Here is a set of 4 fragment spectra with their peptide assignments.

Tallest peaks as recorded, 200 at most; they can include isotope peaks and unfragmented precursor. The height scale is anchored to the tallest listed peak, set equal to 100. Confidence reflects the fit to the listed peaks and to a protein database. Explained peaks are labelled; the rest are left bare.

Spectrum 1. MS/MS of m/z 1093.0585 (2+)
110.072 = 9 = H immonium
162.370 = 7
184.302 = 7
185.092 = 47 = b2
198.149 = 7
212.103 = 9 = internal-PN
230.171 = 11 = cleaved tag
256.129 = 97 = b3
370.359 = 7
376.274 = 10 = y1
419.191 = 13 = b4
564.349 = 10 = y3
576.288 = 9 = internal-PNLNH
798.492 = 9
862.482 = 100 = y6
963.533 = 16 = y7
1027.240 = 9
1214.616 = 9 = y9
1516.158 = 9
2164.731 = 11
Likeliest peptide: (+42.01)-AAAYLDPNLNHTPNSSTK(+229.16)
Confidence: 0.90
Molecular formula: C92[13C]4H150N25[15N]O32
Calculated mass: 2184.1014 Da

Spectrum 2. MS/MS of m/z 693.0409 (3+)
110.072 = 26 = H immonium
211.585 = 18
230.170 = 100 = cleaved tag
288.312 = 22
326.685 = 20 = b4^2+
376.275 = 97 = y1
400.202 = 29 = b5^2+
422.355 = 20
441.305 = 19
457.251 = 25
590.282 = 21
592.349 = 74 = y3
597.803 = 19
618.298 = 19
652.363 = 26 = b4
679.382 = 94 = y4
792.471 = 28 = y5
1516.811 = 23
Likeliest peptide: (+229.16)-LHGDM(+15.99)LEMILSSEK(+229.16)
Confidence: 0.85
Alternatives: (+229.16)-LHGDMLEM(+15.99)ILSSEK(+229.16) (prob. 0.05)
Positional isomers that this scan does not fully resolve.
Molecular formula: C84[13C]8H155N19[15N]2O28S2
Calculated mass: 2076.1001 Da

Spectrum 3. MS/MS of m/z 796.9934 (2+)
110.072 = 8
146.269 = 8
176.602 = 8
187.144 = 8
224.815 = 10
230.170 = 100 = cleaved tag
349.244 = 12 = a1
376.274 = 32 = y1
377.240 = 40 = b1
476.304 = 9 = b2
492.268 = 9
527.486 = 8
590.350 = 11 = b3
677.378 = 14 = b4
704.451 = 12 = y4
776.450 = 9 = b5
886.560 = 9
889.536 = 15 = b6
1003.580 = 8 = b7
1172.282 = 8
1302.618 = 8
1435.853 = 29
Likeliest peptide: (+229.16)-FVNSVINTLK(+229.16)
Confidence: 0.99
Molecular formula: C68[13C]8H127N15[15N]2O19
Calculated mass: 1591.9703 Da

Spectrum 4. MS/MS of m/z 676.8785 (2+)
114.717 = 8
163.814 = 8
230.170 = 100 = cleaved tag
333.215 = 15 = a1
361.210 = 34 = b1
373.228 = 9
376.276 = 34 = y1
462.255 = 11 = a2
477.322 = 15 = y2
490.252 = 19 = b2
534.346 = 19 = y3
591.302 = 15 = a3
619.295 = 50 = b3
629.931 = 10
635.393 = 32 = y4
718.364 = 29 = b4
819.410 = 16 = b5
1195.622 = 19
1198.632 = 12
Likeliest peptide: (+229.16)-MEEVTGTK(+229.16)
Confidence: 0.99
Molecular formula: C52[13C]8H103N11[15N]2O19S
Calculated mass: 1351.7423 Da

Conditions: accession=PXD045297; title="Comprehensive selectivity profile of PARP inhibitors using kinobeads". The material is from Homo sapiens. Kinobeads competition pull-down with PARP inhibitors (olaparib, talazoparib, niraparib) in a lysate mix of human cell lines and placenta, in a 9-point dose-response with TMT quantification. The aim is to find kinase off-targets of each inhibitor. Proteins were subjected to digestion with trypsin.